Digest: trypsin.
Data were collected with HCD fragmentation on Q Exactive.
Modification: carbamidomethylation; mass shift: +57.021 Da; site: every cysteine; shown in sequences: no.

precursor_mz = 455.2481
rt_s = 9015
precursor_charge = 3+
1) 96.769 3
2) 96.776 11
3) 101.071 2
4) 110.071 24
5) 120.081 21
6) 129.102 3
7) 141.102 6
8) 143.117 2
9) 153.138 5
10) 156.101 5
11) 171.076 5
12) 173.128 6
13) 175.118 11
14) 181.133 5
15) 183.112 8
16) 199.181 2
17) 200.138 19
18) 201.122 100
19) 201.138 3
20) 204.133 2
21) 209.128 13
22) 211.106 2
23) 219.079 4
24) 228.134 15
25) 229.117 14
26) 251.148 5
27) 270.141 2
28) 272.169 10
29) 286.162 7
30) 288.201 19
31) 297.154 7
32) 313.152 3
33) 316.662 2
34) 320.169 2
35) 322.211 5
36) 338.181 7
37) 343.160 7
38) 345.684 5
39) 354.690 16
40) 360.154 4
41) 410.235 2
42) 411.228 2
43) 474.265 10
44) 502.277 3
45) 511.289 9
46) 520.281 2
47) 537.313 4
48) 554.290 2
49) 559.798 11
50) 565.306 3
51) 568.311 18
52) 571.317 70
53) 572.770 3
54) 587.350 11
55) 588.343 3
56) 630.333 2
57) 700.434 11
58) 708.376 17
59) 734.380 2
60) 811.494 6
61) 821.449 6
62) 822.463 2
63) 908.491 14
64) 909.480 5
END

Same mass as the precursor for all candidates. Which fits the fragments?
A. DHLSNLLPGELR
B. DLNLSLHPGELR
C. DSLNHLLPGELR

The answer is B, DLNLSLHPGELR.

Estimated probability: 99%
Ion assignments: 175.118 y1+, 288.201 y2+, 209.128 y3++, 474.265 y4+, 571.317 y5+, 286.162 y5++, 708.376 y6+, 354.690 y6++, 821.449 y7+, 411.228 y7++, 908.491 y8+, 511.289 y9++, 568.311 y10++, 229.117 b2+, 343.160 b3+, 554.290 y5-NH3+, 345.684 y6-H2O++, 559.798 y10-NH3++, 211.106 b2-H2O+, 201.122 a2+, 200.138 internal-LN-CO, 228.134 internal-LN, 251.148 internal-LH, 320.169 internal-SLH-H2O, 338.181 internal-SLH, 110.071 Imm-H